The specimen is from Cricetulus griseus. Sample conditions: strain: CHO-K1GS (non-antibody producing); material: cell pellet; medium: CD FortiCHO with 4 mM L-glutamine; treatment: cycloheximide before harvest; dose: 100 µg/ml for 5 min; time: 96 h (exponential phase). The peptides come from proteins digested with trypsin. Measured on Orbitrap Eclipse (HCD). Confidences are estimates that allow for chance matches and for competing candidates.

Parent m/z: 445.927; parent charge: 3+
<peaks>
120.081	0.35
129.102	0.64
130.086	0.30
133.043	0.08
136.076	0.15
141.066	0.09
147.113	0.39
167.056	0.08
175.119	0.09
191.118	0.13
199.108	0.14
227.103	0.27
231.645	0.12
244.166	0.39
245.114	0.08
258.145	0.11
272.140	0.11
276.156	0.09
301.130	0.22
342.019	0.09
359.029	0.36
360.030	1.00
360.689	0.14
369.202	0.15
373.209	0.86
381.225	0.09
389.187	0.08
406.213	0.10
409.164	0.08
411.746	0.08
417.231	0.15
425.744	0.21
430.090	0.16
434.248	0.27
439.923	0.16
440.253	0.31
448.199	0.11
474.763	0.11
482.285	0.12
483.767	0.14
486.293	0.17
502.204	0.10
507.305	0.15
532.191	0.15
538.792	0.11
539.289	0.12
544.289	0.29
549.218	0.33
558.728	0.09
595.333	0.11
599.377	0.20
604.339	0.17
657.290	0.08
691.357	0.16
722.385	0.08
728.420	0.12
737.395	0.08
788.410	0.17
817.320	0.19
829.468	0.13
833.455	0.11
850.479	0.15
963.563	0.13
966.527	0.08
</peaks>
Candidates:
  KLQHTELLPEK	0.99
Theoretical neutral mass: 1334.7558 Da | Backbone bonds with an ion: 9 of 10 | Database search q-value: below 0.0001 | Precursor neutral mass: 1334.759 Da
Marked peaks:
147.113 → y1
276.156 → y2
373.209 → y3
486.293 → y4
599.377 → y5
728.420 → y6
829.468 → y7
966.527 → y8
483.767 → y8^2
604.339 → y10^2
507.305 → b4
737.395 → b6
369.202 → b6^2
850.479 → b7
425.744 → b7^2
963.563 → b8
482.285 → b8^2
595.333 → b10^2
129.102 → y1-H2O
130.086 → y1-NH3
258.145 → y2-H2O
474.763 → y8-H2O^2
538.792 → y9-H2O^2
539.289 → y9-NH3^2
360.689 → b6-NH3^2
833.455 → b7-NH3
417.231 → b7-NH3^2
439.923 → p-H2O^3
440.253 → p-NH3^3
199.108 → PE-CO internal
227.103 → PE internal